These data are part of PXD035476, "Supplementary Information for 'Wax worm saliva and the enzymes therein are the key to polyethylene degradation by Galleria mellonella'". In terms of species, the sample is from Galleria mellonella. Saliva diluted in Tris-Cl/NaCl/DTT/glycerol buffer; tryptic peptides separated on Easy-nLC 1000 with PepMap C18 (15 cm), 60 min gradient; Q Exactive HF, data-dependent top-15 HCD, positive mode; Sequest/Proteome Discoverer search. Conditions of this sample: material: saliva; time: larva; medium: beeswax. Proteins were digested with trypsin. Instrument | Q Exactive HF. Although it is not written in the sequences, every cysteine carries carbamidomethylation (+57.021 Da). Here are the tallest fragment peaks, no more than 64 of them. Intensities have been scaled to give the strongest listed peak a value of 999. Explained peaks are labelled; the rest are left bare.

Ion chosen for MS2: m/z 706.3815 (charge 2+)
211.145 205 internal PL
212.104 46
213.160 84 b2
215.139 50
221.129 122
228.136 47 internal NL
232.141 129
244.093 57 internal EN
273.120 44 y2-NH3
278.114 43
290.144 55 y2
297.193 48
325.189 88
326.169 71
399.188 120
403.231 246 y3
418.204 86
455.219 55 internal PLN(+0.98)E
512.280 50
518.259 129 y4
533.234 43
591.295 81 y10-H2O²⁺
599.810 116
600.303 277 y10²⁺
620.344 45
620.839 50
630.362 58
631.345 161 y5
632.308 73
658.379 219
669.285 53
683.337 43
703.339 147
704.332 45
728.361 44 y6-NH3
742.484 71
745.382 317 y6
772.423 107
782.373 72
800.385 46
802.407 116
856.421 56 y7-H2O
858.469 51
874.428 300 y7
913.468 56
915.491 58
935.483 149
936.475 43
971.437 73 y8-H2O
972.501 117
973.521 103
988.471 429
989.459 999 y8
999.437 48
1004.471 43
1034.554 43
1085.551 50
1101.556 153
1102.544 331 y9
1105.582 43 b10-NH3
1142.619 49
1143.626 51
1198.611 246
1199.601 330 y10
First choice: LVPLN(+0.98)ENLDIDR
Conf.: tentative, 50%
Alternatives: LVPLNENLDIDR selected as M+1 - doubtful, 35%
The 1 Da shift has two readings: isotope or deamidation.
Measured neutral mass: 1410.748 Da